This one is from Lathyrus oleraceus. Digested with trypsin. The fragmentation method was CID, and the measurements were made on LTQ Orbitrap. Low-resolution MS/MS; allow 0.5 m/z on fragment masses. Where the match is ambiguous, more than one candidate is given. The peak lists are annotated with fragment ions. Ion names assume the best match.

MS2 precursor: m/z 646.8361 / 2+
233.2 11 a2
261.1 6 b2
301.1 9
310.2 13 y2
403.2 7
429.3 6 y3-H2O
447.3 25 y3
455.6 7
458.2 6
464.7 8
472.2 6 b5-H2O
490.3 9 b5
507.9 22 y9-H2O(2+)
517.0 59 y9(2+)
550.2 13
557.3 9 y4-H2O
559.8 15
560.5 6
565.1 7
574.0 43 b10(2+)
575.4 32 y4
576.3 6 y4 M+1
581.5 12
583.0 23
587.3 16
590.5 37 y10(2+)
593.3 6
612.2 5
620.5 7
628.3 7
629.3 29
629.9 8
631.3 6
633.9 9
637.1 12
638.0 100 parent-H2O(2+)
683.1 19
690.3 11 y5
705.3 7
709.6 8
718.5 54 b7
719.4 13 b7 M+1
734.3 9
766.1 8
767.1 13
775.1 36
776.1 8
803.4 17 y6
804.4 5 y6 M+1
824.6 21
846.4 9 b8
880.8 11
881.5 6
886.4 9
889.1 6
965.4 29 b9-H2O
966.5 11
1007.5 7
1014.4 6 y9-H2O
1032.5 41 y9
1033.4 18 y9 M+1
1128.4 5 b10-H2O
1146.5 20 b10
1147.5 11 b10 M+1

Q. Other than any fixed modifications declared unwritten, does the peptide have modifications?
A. No, none to report.

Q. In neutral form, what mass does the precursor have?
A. It comes to 1291.658 Da, via (m/z − 1.00728) × 2.

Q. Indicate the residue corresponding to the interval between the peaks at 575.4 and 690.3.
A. The gap equals 114.9 and corresponds to aspartate (D), which has a residue mass of 115.0.

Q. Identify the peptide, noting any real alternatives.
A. LFGGDIDKHYK (0.99)

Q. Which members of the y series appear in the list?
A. y2, y3, y4, y5, y6, y9 and y10.